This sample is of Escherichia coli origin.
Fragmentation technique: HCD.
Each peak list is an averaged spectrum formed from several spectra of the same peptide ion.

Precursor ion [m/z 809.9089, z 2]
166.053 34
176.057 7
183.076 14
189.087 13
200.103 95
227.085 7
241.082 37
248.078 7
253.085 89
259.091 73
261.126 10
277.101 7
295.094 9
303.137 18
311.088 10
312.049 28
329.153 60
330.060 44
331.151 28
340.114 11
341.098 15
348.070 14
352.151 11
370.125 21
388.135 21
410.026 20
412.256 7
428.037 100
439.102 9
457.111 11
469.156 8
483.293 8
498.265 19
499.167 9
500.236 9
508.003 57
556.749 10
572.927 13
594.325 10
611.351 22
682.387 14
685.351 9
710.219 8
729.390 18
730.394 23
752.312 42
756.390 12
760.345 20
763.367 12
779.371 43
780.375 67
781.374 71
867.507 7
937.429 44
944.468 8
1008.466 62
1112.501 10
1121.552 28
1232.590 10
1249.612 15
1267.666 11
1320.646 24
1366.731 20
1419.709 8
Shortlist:
1. AQVAQIAGKPSSEVSM[Oxidation]: 99%
Formula: C67H115N19O25S; Calculated mass: 1617.8032 Da; From protein: Osmotically-inducible putative lipoprotein OsmE (osmE, P0ADB1); Species: Escherichia coli; Order taken from the database: A1-Q2, G8-K9, P10-E13
Peak annotations: y1 (166.053), b2-NH3 (183.076), y2-CH4SO (189.087), b2 (200.103), y2 (253.085), y3 (352.151), int VAQI (412.256), b5 (498.265), int PSSEV (500.236), b6-NH3 (594.325), b6 (611.351), b7 (682.387), y7 (752.312), b9 (867.507), y9 (937.429), y10-CH4SO (944.468), y10 (1008.466), y11 (1121.552), y12-NH3 (1232.590), y12 (1249.612), b13 (1267.666), y13 (1320.646), b14 (1366.731), y14 (1419.709)